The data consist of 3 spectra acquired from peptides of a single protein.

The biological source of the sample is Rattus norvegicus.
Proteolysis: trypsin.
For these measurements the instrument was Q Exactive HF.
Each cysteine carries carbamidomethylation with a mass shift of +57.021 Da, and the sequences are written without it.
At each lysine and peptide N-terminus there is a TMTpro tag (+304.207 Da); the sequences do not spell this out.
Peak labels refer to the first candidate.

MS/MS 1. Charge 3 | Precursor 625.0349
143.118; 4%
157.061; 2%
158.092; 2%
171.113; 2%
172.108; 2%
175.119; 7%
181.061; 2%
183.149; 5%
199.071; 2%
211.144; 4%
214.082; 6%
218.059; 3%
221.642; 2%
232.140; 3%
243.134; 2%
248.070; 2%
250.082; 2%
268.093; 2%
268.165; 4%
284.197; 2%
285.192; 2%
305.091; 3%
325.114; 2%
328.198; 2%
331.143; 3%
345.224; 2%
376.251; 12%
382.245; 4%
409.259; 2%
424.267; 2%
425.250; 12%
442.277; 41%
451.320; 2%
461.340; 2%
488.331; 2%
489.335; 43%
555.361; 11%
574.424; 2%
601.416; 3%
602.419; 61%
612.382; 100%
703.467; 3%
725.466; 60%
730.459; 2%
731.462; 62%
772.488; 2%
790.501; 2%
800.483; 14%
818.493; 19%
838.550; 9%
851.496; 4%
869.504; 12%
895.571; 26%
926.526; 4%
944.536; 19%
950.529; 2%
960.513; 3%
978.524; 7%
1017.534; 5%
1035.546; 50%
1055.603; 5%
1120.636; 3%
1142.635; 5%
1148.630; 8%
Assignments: internal-GL-CO 143.118, y1-NH3 158.092, internal-GL 171.113, y1 175.119, internal-LP-CO 183.149, internal-LP 211.144, internal-CG 218.059, y4 2+ 221.642, y2 232.140, internal-LE 243.134, internal-SC 248.070, internal-GLP 268.165, internal-GLL 284.197, internal-SCG 305.091, y3-NH3 328.198, internal-CGL 331.143, y3 345.224, b1 376.251, y4-H2O 424.267, y4-NH3 425.250, y4 442.277, a2 461.340, b2 489.335, y5 555.361, a3 574.424, b3 602.419, y6 612.382, a4 703.467, y7 725.466, b4 731.462, a5 790.501, b5-H2O 800.483, b5 818.493, y8 838.550, y9 895.571, a6 950.529, b6-H2O 960.513, b6 978.524, b7-H2O 1017.534, b7 1035.546, y10 1055.603, a8 1120.636, y11 1142.635, b8 1148.630
Proposed sequence: ALLESCGLLGLPLGR
Certainty: very high, 99%
Also possible: none

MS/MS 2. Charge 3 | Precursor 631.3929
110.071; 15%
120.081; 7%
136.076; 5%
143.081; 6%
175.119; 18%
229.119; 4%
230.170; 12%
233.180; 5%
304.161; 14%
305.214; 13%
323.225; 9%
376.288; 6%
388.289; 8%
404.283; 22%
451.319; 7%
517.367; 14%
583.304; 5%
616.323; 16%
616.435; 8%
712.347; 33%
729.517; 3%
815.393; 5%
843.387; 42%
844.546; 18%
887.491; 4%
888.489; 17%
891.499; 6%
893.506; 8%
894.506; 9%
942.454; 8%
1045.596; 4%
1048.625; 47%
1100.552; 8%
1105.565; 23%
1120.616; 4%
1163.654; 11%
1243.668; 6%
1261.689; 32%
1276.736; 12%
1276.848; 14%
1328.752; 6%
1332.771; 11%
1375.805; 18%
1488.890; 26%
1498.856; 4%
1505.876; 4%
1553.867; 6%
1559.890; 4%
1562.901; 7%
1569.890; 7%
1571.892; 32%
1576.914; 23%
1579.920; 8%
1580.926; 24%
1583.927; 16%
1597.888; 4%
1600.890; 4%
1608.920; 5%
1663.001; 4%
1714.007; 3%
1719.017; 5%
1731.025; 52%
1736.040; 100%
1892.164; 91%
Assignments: y1 175.119, cleaved tag 305.214, a1 376.288, b1 404.283, b2 517.367, y5 616.323, b3 616.435, b4 729.517, b5 844.546, y6 1048.625, y7 1163.654, y8 1276.736, b6 1276.848, y9 1375.805, y10 1488.890, precursor 1892.164
Proposed sequence: VIVLDKPCLAR
Certainty: very high, 99%
Also possible: none

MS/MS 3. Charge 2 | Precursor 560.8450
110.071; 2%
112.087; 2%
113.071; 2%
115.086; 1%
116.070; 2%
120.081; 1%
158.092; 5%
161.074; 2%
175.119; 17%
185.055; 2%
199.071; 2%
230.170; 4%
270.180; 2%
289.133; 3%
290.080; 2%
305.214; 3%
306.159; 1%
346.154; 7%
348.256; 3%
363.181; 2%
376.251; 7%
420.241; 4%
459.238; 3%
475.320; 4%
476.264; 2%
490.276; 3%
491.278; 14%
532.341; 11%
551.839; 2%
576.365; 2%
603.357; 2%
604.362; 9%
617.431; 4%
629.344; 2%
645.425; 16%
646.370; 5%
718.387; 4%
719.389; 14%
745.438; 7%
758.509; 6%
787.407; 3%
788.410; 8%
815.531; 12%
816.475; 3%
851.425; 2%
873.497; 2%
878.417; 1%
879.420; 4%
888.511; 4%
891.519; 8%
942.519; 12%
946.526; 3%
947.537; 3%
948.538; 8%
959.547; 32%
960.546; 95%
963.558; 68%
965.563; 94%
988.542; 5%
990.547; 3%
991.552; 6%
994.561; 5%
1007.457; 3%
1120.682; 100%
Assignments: imm(R-NH3) 112.087, y1-NH3 158.092, y1 175.119, y2-NH3 289.133, cleaved tag 305.214, y2 306.159, y3-NH3 346.154, a1 348.256, y3 363.181, b1 376.251, y4-NH3 459.238, b2 475.320, y4 476.264, b3 532.341, precursor-H2O 2+ 551.839, a4 617.431, y6-NH3 629.344, b4 645.425, y6 646.370, y7 745.438, b5 758.509, b6 815.531, precursor 1120.682
Proposed sequence: AVGLLGMR
Certainty: very high, 99%
Also possible: none

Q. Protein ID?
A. IQ motif and SEC7 domain-containing protein 3 (Iqsec3, Q76M68).

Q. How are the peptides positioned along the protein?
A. ALLESCGLLGLPLGR (365-379), AVGLLGMR (924-931), VIVLDKPCLAR (1111-1121).

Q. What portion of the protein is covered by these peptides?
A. In residues: 34 of 1194, or 3%.